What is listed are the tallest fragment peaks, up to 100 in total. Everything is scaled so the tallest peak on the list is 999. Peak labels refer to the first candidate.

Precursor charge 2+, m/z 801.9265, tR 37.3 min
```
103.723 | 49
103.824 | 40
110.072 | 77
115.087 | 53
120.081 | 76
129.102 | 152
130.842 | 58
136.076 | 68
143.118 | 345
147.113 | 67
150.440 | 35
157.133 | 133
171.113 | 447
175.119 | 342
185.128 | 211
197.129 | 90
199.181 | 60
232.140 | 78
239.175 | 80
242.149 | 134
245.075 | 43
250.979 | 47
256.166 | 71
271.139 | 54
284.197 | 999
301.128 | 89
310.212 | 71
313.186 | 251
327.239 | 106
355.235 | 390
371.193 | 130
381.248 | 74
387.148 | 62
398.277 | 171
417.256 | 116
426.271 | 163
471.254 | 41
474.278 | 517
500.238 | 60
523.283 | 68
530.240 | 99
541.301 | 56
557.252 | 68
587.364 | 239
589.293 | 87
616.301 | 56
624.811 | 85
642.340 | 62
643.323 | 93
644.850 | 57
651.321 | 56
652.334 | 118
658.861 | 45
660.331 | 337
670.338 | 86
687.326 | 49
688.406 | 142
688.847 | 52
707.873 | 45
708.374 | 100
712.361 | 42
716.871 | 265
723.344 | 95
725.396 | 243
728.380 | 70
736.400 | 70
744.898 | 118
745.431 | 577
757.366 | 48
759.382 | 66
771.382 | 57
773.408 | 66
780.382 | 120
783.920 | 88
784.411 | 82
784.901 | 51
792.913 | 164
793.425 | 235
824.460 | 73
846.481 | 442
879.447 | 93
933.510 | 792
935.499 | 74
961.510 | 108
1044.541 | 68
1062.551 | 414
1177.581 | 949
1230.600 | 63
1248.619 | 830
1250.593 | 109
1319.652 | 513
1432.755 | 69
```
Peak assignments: a2 143.118; internal-LA-CO 157.133; b2 171.113; y1 175.119; internal-LA 185.128; internal-DE 245.075; internal-LAA 256.166; b3 284.197; a4 327.239; b4 355.235; internal-LAAD 371.193; internal-AADE 387.148; a5 398.277; y2 417.256; b5 426.271; y3 474.278; b6-H2O 523.283; b6 541.301; y4 587.364; y10^2+ 589.293; y11-NH3^2+ 616.301; y11^2+ 624.811; a7 642.340; y12-H2O^2+ 651.321; b7-H2O 652.334; y12^2+ 660.331; b7 670.338; y5 688.406; y13-H2O^2+ 707.873; y13^2+ 716.871; y6 745.431; b8 757.366; y14^2+ 773.408; precursor-H2O^2+ 792.913; y7 846.481; y8 933.510; y9-H2O 1044.541; y9 1062.551; y10 1177.581; y11-H2O 1230.600; y11 1248.619; y12 1319.652; y13 1432.755
Assignment: GILAADESTGTIGK[+114.0429]R, 99%
Calculated mass: 1601.8373 Da
Error: +0.7 ppm
Share of listed intensity explained: 72%
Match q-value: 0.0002
Neutral mass: 1601.838 Da
Order not fixed by the main ion series: none

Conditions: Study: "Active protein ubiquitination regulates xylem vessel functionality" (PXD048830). This one is from Arabidopsis thaliana. Arabidopsis seedlings carrying inducible VND7-VP16-GR, vector control, and seiv6 or seiv9 suppressor mutants were treated with dexamethasone or DMSO for 6 h. Ubiquitinated peptides were enriched and profiled to see how VND7 induction changes ubiquitination and how seiv mutations disturb it. The sample: material: seedling; treatment: dexamethasone (DEX); dose: 10 uM; time: 6 h; medium: Murashige and Skoog medium; extract: ubiquitin remnant (K-ε-GG) peptide immunoprecipitation. The proteins had been digested by trypsin. Measured on Q Exactive Plus (HCD).